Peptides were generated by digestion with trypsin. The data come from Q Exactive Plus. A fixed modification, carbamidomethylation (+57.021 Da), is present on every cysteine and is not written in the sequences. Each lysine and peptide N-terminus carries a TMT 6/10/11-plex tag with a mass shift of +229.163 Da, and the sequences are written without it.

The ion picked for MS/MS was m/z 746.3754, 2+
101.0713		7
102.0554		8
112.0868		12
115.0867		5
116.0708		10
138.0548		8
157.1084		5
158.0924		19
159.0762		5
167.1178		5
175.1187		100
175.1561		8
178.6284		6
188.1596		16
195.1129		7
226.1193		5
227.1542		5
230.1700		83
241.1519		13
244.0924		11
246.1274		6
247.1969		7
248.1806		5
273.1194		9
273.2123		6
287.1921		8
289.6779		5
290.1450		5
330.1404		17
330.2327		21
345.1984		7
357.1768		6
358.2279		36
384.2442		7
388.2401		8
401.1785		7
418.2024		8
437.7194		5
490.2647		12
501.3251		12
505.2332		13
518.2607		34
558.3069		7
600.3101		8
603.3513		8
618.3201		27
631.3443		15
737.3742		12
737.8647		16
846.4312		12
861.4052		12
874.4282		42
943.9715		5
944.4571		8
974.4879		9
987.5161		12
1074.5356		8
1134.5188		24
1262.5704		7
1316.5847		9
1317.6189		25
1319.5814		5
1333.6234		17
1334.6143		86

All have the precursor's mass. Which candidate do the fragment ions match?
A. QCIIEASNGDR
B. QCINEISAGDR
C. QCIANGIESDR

Answer: B

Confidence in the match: confident, 99%
Marked peaks:
imm Q	101.0713
imm E	102.0554
imm R-NH3	112.0868
y1-H2O	157.1084
y1-NH3	158.0924
internal SA	159.0762
y1	175.1187
intact tag	230.1700
internal NE	244.0924
y2-NH3	273.1194
y2	290.1450
y3-NH3	330.1404
a1	330.2327
internal INE	357.1768
b1	358.2279
y4-NH3	401.1785
y4	418.2024
a2	490.2647
y5	505.2332
b2	518.2607
y6-H2O	600.3101
a3	603.3513
y6	618.3201
b3	631.3443
prec-H2O++	737.3742
prec-NH3++	737.8647
a5	846.4312
y8	861.4052
b5	874.4282
y9	974.4879
b6	987.5161
b7	1074.5356
y10	1134.5188
b10	1317.6189